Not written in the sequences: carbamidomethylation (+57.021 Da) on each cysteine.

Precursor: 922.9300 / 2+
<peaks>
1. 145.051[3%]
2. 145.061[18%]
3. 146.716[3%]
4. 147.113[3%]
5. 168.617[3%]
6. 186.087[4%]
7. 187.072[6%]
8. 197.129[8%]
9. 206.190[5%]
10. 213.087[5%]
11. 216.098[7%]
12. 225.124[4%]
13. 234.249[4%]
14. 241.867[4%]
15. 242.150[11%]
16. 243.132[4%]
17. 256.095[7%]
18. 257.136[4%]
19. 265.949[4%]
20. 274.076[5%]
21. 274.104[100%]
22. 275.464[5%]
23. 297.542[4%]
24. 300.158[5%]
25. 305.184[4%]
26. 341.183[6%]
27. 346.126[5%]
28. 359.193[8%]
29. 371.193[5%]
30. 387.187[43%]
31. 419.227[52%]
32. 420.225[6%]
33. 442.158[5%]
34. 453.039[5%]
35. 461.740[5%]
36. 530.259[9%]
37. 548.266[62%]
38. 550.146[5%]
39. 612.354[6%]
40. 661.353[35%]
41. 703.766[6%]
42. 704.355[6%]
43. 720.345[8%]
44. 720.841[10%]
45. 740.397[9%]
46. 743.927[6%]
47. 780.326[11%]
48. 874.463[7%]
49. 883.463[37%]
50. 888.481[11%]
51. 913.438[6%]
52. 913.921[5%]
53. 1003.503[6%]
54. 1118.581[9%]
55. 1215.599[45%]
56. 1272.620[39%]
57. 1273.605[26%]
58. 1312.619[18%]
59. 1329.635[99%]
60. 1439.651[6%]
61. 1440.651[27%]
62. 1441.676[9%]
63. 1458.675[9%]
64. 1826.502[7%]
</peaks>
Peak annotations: 147.113 = y1+ +K, 305.184 = y3+ +GT, 419.227 = y5+ +GG, 548.266 = y6+ +E, 661.353 = y7+ +I, 888.481 = y9+ +NL, 1003.503 = y10+ +D, 1215.599 = y12+ +PD, 1272.620 = y13+ +G, 1329.635 = y14+ +G, 1458.675 = y15+ +Q(deam), 145.061 = b2+ +SG, 274.104 = b3+ +E, 387.187 = b4+ +L, 530.259 = y6-H2O+, 1312.619 = y14-NH3+, 1440.651 = y15-H2O+, 720.841 = y15-H2O++, 256.095 = b3-H2O+, 359.193 = a4+, 913.921 = precursor-H2O++, 187.072 = internal GE, 213.087 = internal PD, 216.098 = internal GGT, 225.124 = internal EL-H2O, 243.132 = internal EL, 300.158 = internal GEL, 442.158 = internal PDDN
Suggested sequence: SGELQ(deam)GGPDDNLIEGGGTK, 0.95
Formula: C75H121N21O33
Monoisotopic mass: 1843.8436 Da
Precursor error: +1.0 ppm
Explained intensity: 71%
From protein: Exocyst complex component 4 (EXOC4, Q96A65)
Location: 468-486
Observed mass: 1843.845 Da

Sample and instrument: The biological source of the sample is Homo sapiens. The sample: material: cultured cells; fraction: HILIC fraction 13. Protein cleavage by trypsin. Note that fragmentation was by HCD.